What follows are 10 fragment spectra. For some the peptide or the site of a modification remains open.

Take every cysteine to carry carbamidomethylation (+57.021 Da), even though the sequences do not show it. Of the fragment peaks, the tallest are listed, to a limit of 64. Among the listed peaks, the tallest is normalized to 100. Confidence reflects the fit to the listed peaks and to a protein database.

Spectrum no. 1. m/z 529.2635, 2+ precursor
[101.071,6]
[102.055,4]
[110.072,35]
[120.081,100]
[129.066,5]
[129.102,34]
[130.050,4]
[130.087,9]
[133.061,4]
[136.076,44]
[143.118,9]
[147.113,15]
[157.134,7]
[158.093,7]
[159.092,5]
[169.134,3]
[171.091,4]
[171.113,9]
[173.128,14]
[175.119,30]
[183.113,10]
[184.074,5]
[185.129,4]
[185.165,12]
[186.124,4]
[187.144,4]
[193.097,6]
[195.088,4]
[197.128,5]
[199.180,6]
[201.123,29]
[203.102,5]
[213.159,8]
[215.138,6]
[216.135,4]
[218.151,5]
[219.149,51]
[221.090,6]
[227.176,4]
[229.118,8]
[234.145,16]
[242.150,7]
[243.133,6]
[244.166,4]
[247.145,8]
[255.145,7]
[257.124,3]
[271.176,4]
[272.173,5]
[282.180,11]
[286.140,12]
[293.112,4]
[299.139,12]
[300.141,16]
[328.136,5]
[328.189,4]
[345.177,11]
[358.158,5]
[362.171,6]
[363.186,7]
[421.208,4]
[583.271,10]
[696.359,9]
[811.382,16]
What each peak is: immonium F 120.081, a2 219.149, immonium Y 136.076, y1-H2O 129.102, int(DL-CO) 201.123, y2 234.145, y7 811.382, y1 147.113, int(DLG) 286.140, y3-H2O 345.177, y5 583.271, int(LG) 171.113, int(LG-CO) 143.118, y1-NH3 130.087, y6 696.359, int(DL) 229.118, b2 247.145, y3 363.186, int(GY-CO) 193.097, b3 362.171, int(GY) 221.090, immonium E 102.055, int(YE) 293.112, y2-H2O 216.135, int(VDL) 328.189
Possible sequences:
  FVDLGYESK | 99%
Chemical formula: C49H72N10O16; Error: -0.3 ppm; Organism: Neurospora crassa

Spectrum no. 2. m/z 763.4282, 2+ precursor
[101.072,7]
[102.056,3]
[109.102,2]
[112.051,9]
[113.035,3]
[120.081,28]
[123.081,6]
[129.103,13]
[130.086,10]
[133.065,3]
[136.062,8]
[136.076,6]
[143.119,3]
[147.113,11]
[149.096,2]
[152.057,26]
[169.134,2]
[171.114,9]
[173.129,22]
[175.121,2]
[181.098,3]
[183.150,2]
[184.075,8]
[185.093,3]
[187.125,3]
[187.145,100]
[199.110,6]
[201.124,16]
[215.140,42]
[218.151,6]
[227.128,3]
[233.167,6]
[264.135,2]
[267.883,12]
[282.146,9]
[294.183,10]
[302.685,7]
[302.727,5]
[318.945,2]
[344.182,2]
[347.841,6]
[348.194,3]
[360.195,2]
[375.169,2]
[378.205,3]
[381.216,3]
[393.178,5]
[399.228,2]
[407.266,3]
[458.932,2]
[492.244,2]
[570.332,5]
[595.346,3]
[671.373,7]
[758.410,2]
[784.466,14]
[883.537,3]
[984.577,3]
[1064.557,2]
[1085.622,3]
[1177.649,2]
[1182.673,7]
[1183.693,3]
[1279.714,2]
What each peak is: a2 187.145, b2 215.140, immonium F 120.081, int(TV-CO) 173.129, int(TV) 201.124, y6 784.466, y1-H2O 129.103, y1 147.113, y1-NH3 130.086, y2 294.183, int(PT-CO) 171.114, y5 671.373, y10 1182.673, int(PT) 199.110, immonium Y 136.076, y4 570.332, y8 984.577, y3 407.266, int(PT-H2O) 181.098, y9 1085.622, immonium E 102.056, int(LTY) 378.205, y7 883.537, b3 344.182, int(LTY-H2O) 360.195
Possible sequences:
  TLEPTTVLTYLFK | 99%
Chemical formula: C73H116N14O21; Error: -1.4 ppm; Organism: Neurospora crassa

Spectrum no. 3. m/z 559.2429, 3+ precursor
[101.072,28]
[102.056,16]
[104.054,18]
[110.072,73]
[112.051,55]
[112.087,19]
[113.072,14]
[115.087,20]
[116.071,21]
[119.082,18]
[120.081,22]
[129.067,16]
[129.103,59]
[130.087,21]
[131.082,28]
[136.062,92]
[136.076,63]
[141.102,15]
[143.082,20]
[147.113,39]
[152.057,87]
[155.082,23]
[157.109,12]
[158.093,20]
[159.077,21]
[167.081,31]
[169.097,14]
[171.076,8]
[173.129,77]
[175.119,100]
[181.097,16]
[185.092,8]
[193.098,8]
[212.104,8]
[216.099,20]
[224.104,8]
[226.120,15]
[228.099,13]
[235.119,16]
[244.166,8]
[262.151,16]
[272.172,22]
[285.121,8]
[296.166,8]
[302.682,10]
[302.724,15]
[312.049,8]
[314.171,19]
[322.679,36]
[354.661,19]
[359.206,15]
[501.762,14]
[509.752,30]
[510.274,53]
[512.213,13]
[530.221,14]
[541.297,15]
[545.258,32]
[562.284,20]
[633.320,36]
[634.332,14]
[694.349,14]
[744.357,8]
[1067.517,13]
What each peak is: y1-H2O 129.103, y1 147.113, y6 633.320, y5-NH3 545.258, immonium Q 101.072, a2 131.082, b2 159.077, y1-NH3 130.087, y5 562.284, b6-H2O 530.221, b3-H2O 228.099, y7-NH3 744.357
Possible sequences:
  SASNTSLS[Phospho]SQASDNVK | 40%
  SASNTS[Phospho]LSSQASDNVK | 25%
  SASNTSLSS[Phospho]QASDNVK | 10%
  SAS[Phospho]NTSLSSQASDNVK | 10%
These differ only in where the modification sits.
Organism: Neurospora crassa

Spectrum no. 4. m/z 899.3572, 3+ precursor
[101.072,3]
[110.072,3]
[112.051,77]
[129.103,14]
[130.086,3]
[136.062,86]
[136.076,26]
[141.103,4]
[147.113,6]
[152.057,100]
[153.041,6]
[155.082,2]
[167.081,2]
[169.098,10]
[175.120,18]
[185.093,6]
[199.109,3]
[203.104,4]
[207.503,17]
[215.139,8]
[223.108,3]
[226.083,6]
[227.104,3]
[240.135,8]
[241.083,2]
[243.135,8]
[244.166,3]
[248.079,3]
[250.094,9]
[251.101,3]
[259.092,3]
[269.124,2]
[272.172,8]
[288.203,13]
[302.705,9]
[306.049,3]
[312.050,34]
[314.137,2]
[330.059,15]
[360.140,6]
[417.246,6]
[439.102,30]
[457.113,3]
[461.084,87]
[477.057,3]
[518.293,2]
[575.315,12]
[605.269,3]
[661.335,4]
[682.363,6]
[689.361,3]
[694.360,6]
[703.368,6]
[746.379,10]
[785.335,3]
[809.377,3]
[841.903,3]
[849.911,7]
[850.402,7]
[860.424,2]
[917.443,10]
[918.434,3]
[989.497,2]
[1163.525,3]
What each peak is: immonium Y 136.076, y1 175.120, y2 288.203, y5 575.315, y7 746.379, y9 917.443, a2 215.139, b2 243.135, y3 417.246, y6 689.361, b8-H2O 785.335, y8 860.424, y4 518.293
Possible sequences:
  IEEEGSSAEGSSYGDS[Phospho]NGNGNGTEIR | 55%
  IEEEGSSAEGSS[Phospho]YGDSNGNGNGTEIR | 10%
  IEEEGSSAEGSSY[Phospho]GDSNGNGNGTEIR | 5%
  IEEEGSS[Phospho]AEGSSYGDSNGNGNGTEIR | 5%
These differ only in where the modification sits.

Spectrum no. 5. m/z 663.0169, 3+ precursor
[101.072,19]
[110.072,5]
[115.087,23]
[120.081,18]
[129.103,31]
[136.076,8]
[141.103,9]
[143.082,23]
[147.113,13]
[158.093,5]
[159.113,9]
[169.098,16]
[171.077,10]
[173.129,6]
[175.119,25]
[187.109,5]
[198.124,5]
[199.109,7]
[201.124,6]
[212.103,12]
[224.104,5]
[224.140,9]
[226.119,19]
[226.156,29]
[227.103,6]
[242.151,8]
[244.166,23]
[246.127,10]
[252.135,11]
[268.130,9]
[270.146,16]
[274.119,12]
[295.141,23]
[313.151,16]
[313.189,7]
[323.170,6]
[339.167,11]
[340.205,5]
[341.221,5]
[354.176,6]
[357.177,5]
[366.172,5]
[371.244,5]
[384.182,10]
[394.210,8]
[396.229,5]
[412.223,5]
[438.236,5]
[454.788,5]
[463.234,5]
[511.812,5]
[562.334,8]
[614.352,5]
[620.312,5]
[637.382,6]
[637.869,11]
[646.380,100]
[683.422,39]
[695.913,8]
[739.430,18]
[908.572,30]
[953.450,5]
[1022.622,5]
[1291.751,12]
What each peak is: y12 2+ 646.380, y6 683.422, y8 908.572, int(PK) 226.156, y1 175.119, b2 143.082, a2 115.087, y14 2+ 739.430, int(PAT) 270.146, b4-H3PO4 313.151, int(PA) 169.098, b3-H3PO4 212.103, y12 1291.751, int(PAT-H2O) 252.135, y12-NH3 2+ 637.869, int(PA-CO) 141.103, int(VS-CO) 159.113, y10 2+ 562.334, y13 2+ 695.913, int(KPS) 313.189, int(TV-CO) 173.129, int(TV) 201.124, y9 1022.622, y3 371.244, b5-H3PO4 412.223, y9 2+ 511.812, y8 2+ 454.788, int(VS) 187.109, y1-NH3 158.093
Possible sequences:
  AAS[Phospho]TVSVPATNPKPSKPVR | 80%
  AAST[Phospho]VSVPATNPKPSKPVR | 20%
These differ only in where the modification sits.
Organism: Neurospora crassa

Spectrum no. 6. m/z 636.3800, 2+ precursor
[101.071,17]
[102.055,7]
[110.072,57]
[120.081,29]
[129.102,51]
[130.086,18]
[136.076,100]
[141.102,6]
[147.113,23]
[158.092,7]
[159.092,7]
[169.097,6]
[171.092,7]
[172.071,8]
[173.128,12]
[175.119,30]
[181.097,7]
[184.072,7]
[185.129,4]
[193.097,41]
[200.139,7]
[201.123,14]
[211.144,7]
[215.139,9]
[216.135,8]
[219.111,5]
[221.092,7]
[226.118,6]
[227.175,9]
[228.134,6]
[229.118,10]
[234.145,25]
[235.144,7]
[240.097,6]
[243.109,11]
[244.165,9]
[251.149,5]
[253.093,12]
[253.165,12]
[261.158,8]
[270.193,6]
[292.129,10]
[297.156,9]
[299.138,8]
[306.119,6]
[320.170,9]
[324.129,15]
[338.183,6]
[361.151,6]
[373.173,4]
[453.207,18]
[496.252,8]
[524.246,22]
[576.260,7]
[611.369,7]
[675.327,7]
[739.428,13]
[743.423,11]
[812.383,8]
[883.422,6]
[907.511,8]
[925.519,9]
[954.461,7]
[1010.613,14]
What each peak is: y1-H2O 129.102, y2 234.145, y1 147.113, y1-NH3 130.086, immonium Q 101.071, b6 739.428, b2-NH3 253.165, b8-H2O 907.511, y2-H2O 216.135, b5 611.369, b2 270.193
Possible sequences:
  IRPIMQVSLSK | 99%
Chemical formula: C56H102N16O15S; Error: +1.8 ppm; Organism: Neurospora crassa

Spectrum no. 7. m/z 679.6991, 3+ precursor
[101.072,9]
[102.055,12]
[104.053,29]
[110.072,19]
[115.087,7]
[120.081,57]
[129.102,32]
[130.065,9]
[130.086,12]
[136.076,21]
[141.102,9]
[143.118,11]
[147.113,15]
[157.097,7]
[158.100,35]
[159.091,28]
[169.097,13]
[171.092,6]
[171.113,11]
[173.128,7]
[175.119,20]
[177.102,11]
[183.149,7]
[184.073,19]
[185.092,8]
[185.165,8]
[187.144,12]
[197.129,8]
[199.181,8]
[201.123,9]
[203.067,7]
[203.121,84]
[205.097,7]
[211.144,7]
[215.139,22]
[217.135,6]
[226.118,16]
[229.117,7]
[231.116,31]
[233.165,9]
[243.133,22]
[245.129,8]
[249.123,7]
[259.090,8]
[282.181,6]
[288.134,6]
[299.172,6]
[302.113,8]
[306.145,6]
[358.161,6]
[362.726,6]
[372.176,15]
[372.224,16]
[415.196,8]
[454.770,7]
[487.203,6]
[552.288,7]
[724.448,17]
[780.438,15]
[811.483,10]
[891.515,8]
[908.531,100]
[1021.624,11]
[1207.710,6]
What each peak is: y8 908.531, a2 203.121, y1-H2O 129.102, b2 231.116, immonium M 104.053, immonium W 159.091, y6 724.448, y1 147.113, int(LEE) 372.176, y1-NH3 130.086, immonium E 102.055, y9 1021.624, y7 811.483, int(LDW) 415.196, y8-NH3 891.515, y8 2+ 454.770, int(PSPNR) 552.288, int(EELD) 487.203, int(ELD) 358.161, y10 1207.710, y6 2+ 362.726
Possible sequences:
  MVLEELDWLPSPNRPLK | 90%
Chemical formula: C93H149N23O26S; Error: -0.5 ppm; Organism: Neurospora crassa

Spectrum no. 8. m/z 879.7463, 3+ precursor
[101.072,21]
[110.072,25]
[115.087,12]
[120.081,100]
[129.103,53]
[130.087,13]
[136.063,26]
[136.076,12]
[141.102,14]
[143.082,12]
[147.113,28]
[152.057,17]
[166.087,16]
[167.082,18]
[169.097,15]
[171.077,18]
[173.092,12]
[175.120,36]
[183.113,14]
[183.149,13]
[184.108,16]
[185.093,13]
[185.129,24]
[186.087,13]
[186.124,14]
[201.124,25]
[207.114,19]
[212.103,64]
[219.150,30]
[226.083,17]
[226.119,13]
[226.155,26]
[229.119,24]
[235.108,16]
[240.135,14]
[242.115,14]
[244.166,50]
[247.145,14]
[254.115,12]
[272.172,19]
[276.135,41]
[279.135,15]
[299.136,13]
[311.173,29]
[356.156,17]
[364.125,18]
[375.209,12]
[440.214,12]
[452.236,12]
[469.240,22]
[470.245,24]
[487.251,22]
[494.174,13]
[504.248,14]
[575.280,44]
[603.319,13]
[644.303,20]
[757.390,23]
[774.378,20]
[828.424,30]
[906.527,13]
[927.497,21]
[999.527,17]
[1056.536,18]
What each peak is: immonium F 120.081, y5 575.280, y1 175.120, y8-H3PO4 828.424, int(PNV) 311.173, a2 201.124, b2 229.119, y7-H3PO4 757.390, immonium Q 101.072, y9-H3PO4 927.497, y6-H3PO4 644.303, y10-H3PO4 1056.536, int(GSPN) 356.156, y5-H2O 2+ 279.135, int(GSP) 242.115, b4 504.248, int(SPN) 299.136, b5 603.319, int(PNVE) 440.214
Possible sequences:
  EVFQVQSGSPNPNVEVAIS[Phospho]PSSER | 90%
Chemical formula: C109H174N31O43P; Error: +1.9 ppm; Organism: Neurospora crassa

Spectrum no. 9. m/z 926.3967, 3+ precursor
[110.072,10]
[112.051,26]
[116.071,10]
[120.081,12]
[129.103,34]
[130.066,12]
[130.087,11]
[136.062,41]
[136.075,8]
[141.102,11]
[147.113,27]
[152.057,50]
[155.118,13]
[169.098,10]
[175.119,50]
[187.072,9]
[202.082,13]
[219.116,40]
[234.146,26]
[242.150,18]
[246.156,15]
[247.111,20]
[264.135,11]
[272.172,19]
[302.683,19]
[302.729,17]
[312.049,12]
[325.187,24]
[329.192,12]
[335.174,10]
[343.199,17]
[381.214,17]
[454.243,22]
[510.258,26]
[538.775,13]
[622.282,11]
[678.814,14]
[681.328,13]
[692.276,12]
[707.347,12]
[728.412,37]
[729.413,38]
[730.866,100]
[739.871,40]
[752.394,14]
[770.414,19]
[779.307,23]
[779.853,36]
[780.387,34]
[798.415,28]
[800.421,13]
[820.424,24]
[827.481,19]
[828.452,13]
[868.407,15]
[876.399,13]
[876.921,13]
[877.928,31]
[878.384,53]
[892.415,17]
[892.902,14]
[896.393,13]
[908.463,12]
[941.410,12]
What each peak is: b8-H2O 878.384, y1-H2O 129.103, b8-H3PO4 798.415, y1 147.113, y2 234.146, y4 510.258, y7 820.424, b7-H2O 779.307, b4-H3PO4 454.243, y3 381.214, y18-H3PO4 2+ 892.415, b8 896.393, y18 2+ 941.410, b6-H2O 692.276, immonium F 120.081, y1-NH3 130.087
Possible sequences:
  RES[Phospho]VSASVPPSAGPDSADS[Phospho]PNVEFSK | 50%
  RES[Phospho]VSASVPPS[Phospho]AGPDSADSPNVEFSK | 10%
  RES[Phospho]VSASVPPSAGPDS[Phospho]ADSPNVEFSK | 10%
  RESVS[Phospho]ASVPPSAGPDSADS[Phospho]PNVEFSK | 10%
These differ only in where the modification sits.
Organism: Neurospora crassa

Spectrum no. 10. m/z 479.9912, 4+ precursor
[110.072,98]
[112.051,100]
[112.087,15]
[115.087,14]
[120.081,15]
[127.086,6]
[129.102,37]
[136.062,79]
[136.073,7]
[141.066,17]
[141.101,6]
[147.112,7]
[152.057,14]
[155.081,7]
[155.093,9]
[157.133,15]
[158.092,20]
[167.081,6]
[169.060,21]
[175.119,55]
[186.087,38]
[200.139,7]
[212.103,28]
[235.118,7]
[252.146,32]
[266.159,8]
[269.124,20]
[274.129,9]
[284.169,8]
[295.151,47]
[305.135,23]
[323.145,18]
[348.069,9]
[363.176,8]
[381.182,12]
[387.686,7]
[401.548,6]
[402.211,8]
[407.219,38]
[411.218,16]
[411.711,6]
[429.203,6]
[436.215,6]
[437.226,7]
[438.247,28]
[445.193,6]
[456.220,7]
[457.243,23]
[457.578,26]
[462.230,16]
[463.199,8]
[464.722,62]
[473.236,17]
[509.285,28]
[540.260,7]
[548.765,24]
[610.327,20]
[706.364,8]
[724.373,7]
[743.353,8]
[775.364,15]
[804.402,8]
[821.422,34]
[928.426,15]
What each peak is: immonium H 110.072, b10 2+ 464.722, b2 186.087, y1-H2O 129.102, y8 821.422, int(GPG) 212.103, y4 438.247, y5 509.285, b12 2+ 548.765, b2-NH3 169.060, a2 158.092, y6 610.327, y8 2+ 411.218, y19 4+ 462.230, b10 928.426, y8-H2O 2+ 402.211, y8-NH3 804.402, y2-H2O 266.159, y2 284.169, y7-H2O 706.364, int(AGPH) 363.176, b8 2+ 387.686, y7 724.373, y1 147.112, y17 3+ 540.260, b9 2+ 436.215
Possible sequences:
  ANLGHHSGPGPAPNTAGPHK | 99%
Chemical formula: C82H125N29O25; Error: -2.3 ppm; Organism: Neurospora crassa

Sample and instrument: This one is from Neurospora crassa. The digesting enzyme was trypsin. Spectra from Q Exactive.